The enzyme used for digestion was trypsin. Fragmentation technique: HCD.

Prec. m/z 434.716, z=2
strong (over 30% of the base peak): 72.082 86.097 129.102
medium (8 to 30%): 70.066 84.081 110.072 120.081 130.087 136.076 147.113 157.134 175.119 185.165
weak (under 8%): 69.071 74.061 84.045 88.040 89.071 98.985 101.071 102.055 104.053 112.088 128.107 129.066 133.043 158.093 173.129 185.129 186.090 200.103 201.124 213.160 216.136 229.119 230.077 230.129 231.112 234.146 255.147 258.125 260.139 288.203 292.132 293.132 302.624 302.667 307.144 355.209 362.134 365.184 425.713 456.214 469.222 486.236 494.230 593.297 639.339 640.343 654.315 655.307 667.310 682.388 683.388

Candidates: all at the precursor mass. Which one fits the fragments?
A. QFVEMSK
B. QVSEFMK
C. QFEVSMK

A, i.e. QFVEMSK. Matches (b and y ions) = 5 for A, 1 for B and 3 for C.

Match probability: 0.99
Marked peaks:
72.082: V immonium
129.102: y1-H2O
84.081: K-NH3 immonium
120.081: F immonium
147.113: y1
130.087: y1-NH3
84.045: E-H2O immonium
234.146: y2
104.053: M immonium
101.071: a1
102.055: E immonium
365.184: y3
494.230: y4
425.713: p-H2O²⁺
258.125: b2-H2O
486.236: b4-H2O
216.136: y2-H2O
593.297: y5